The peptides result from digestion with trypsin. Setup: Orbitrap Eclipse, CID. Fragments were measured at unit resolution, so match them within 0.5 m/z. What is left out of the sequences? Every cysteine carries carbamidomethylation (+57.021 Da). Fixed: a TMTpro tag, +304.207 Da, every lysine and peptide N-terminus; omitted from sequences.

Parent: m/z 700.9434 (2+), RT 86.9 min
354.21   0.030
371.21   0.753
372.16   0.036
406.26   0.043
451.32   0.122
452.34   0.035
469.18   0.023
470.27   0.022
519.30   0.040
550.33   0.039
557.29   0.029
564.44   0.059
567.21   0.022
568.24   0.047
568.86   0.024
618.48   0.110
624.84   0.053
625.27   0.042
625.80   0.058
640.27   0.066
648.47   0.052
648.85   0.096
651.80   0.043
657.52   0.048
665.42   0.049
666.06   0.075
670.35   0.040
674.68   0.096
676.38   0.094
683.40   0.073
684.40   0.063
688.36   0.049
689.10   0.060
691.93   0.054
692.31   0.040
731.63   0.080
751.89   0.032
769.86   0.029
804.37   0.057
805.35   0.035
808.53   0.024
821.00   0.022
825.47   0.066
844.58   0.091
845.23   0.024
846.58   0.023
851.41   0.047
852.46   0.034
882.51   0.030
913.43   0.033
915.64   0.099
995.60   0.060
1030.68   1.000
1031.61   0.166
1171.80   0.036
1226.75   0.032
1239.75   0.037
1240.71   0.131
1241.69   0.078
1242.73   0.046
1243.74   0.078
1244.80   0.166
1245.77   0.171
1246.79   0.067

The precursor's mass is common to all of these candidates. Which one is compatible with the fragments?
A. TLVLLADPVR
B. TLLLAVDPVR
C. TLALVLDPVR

Best fit: A
For the b and y ions, the match counts are 13 for A, 9 for B and 8 for C.

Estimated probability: 0.99
Identified fragments: 1030.68 = b7, 371.21 = y3, 1031.61 = b7 isotope, 618.48 = b3, 915.64 = b6, 844.58 = b5, 731.63 = b4, 995.60 = y9, 406.26 = b1, 670.35 = y6, 519.30 = b2, 372.16 = y3 isotope, 1226.75 = b9, 882.51 = y8, 354.21 = y3-NH3, 557.29 = y5